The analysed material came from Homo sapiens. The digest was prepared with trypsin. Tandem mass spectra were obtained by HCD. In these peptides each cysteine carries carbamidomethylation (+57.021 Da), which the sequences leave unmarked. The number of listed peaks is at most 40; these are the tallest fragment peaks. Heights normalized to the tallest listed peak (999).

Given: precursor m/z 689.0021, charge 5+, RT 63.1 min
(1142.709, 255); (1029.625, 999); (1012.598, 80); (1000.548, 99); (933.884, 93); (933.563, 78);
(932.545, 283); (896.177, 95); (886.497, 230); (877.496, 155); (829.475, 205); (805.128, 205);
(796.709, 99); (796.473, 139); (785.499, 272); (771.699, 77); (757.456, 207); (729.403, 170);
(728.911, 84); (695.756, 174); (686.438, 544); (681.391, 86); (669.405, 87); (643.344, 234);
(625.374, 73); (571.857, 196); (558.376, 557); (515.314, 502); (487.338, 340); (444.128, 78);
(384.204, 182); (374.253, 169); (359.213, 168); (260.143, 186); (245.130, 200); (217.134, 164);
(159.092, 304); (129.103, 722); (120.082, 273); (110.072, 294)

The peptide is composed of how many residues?
Length: 29 residues.

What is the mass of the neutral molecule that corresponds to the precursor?
Mass (neutral) 3439.974 Da, computed as (m/z − 1.00728) × 5.

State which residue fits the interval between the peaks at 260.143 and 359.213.
The gap equals 99.070 and corresponds to valine (V), which has a residue mass of 99.068.

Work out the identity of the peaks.
y3 = 374.253 | y4 = 487.338 | y5 = 558.376 | y6 = 686.438 | y7 = 785.499 | y9 = 1029.625 | y9 2+ = 515.314 | y10 = 1142.709 | y10 2+ = 571.857 | y19 3+ = 757.456 | y24 3+ = 933.563 | b2 = 260.143 | b3 = 359.213 | b5 = 643.344 | b13 2+ = 728.911 | b17 2+ = 1000.548 | b18 3+ = 729.403 | y6-NH3 = 669.405 | y9-NH3 = 1012.598 | b4-NH3 2+ = 245.130 | int. VFH = 384.204 | Imm-H = 110.072 | Imm-F = 120.082 | Imm-W = 159.092

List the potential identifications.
{"MKVFHLSLSQSVVLRHHWILPFVQALKAR": "98%"}

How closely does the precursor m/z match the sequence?
Error in ppm: +5.7 (calculated m/z 688.9981).